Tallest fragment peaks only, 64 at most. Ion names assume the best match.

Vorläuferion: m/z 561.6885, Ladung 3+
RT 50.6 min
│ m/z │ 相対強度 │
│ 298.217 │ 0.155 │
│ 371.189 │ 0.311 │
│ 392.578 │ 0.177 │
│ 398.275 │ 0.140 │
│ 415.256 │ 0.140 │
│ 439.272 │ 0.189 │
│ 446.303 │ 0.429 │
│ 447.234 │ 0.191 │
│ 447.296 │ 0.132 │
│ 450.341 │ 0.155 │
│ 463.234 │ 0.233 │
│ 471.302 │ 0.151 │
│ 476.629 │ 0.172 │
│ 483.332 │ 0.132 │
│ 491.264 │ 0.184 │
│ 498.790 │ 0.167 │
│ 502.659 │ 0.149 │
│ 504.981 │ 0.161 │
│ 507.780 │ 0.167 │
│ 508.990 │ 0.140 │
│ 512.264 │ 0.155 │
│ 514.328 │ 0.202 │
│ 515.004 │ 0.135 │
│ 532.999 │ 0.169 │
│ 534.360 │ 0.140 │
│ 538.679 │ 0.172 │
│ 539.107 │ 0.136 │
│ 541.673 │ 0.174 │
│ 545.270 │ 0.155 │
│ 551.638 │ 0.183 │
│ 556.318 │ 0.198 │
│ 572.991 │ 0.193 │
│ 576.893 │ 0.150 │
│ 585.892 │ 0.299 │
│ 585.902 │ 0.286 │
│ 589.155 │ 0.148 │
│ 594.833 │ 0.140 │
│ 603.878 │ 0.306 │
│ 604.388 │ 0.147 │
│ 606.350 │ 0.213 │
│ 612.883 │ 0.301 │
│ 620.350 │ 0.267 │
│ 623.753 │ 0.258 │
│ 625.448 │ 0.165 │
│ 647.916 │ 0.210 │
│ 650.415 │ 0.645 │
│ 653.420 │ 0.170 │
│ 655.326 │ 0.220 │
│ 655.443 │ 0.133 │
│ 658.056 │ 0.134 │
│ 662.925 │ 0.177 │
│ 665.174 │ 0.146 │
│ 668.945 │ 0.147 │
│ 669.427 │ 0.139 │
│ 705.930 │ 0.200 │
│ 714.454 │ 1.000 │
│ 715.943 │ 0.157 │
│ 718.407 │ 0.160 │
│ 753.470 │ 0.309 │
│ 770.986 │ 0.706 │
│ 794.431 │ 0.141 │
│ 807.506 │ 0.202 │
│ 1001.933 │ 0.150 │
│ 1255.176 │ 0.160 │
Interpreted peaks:
371.189  int. LQE
446.303  y4
476.629  y13+++
514.328  y14+++
576.893  y11-H2O++
585.892  y11++
650.415  y12++
655.443  y6-NH3
705.930  y13-NH3++
714.454  y13++
770.986  y14++
Leading candidate: AALQELLSKGLIKLVS, 90%
Elemental formula: C77H139N19O22
Theoretical neutral mass: 1682.0342 Da
Error: +5.6 ppm
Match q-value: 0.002
Precursor neutral mass: 1682.044 Da

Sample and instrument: Species of origin: Mus musculus. Sample details: material: liver; extract: endogenous peptide extract. Enzyme: none (no digestion step). The instrument used was timsTOF HT.